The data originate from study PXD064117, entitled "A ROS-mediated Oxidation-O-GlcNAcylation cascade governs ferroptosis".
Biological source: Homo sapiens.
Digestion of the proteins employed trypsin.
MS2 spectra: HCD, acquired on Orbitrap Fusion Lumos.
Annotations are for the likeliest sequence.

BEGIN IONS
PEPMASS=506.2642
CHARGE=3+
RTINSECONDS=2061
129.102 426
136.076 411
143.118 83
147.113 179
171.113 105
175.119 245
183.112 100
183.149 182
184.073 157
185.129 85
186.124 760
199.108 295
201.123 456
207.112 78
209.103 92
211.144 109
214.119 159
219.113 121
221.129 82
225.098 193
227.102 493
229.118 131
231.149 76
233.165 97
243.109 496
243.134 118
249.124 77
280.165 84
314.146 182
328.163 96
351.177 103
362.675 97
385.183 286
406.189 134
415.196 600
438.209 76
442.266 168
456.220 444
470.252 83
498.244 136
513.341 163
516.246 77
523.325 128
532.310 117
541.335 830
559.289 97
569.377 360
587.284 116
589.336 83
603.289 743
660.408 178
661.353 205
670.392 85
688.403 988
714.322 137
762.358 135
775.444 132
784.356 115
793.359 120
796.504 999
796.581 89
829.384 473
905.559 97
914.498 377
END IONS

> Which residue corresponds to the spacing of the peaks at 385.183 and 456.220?
The gap equals 71.037 and corresponds to alanine (A), which has a residue mass of 71.037.

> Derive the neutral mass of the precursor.
1515.771 Da, the result of (m/z minus 1.00728) times 3.

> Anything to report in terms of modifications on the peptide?
Modifications to report: none.

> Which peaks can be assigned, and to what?
243.109 y2 +HS; 314.146 y3 +A; 385.183 y4 +A; 456.220 y5 +A; 603.289 y6 +F; 829.384 y8 +PE; 415.196 y8++; 442.266 b4; 541.335 b5 +V; 688.403 b6 +F; 914.498 b8 +PE; 225.098 y2-H2O; 438.209 y5-H2O; 714.322 y7-H2O; 406.189 y8-H2O++; 183.112 b2-NH3; 523.325 b5-H2O; 670.392 b6-H2O; 513.341 a5; 660.408 a6; 185.129 int. AL; 199.108 int. PE-CO; 201.123 int. EV-CO; 209.103 int. AH; 214.119 int. AAA; 219.113 int. FA; 227.102 int. PE; 229.118 int. EV; 243.134 int. LE; 351.177 int. AAAH; 516.246 int. PEFAA; 587.284 int. PEFAAA

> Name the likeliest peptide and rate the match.
  KALEVFPEFAAAHS | near certain, 99%

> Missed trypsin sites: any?
The chain stayed uncut after K1, which makes 1.

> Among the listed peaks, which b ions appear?
b4, b5, b6 and b8.